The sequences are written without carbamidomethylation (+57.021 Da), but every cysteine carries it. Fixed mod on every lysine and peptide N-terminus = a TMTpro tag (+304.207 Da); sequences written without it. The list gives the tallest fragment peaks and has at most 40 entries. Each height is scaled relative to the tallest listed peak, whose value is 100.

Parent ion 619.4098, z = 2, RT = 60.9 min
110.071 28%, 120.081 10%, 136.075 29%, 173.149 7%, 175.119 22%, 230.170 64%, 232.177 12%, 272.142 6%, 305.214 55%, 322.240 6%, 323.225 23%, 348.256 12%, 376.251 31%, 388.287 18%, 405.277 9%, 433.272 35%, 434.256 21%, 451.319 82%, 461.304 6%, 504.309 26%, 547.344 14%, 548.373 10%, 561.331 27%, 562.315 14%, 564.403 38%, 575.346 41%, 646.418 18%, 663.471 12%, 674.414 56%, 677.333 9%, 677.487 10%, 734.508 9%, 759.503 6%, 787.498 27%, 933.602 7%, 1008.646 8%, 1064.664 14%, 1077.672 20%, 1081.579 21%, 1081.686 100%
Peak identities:
y1: 451.319
y3: 663.471
y4: 734.508
b1: 376.251
b2: 433.272
b3: 504.309
b4: 575.346
b6: 787.498
a1: 348.256
a2: 405.277
a6: 759.503
cleaved tag: 305.214
Hits:
1. AGAALVK [0.50]
2. AGALAVK [0.25]
Neutral mass: 1236.805 Da

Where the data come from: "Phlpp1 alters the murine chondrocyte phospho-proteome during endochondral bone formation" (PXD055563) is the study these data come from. The biological source of the sample is Mus musculus. Experimental condition: material: chondrocytes; extract: total protein (unenriched); fraction: 01. Proteins were subjected to digestion with trypsin. The mass spectrometer used for acquisition was Orbitrap Fusion Lumos.